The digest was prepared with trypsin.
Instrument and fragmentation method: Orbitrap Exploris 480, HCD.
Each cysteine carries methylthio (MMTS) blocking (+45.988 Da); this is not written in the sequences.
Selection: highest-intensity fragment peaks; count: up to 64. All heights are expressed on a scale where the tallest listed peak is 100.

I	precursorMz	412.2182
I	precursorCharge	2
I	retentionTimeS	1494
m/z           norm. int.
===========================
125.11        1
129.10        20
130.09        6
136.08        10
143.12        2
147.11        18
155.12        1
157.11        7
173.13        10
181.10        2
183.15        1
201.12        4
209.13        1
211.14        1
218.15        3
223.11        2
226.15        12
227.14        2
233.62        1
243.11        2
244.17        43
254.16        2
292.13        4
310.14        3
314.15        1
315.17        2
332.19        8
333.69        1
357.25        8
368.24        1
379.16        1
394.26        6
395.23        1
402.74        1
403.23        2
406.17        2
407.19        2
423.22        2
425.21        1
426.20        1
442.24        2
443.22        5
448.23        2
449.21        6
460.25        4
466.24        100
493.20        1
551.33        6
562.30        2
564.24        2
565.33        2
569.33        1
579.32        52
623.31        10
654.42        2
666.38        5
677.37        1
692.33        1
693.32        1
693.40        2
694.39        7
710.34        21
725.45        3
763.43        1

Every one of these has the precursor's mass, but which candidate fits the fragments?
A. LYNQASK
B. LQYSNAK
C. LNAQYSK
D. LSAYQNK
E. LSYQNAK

LSYQNAK, listed as E. Ion matches (b and y): 2 for A, 4 for B, 2 for C, 4 for D and 7 for E.

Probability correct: 0.99
Fragment annotation: y1-H2O+ at 129.10, y1-NH3+ at 130.09, imm. Y at 136.08, y1+ at 147.11, a2+ at 173.13, b2+ at 201.12, y2+ at 218.15, internal-QNA at 314.15, y3-NH3+ at 315.17, y3+ at 332.19, internal-SYQ at 379.16, internal-YQN at 406.17, y4-H2O+ at 442.24, y4-NH3+ at 443.22, y4+ at 460.25, internal-SYQN at 493.20, y5+ at 623.31, y6-H2O+ at 692.33, y6-NH3+ at 693.32, y6+ at 710.34
Likely also present: RPPDLPK (2+, m/z 411.74): y2+ at 244.17, b2+ at 254.16, y3+ at 357.25, b4+ at 466.24, y5+ at 569.33, b5+ at 579.32, y6+ at 666.38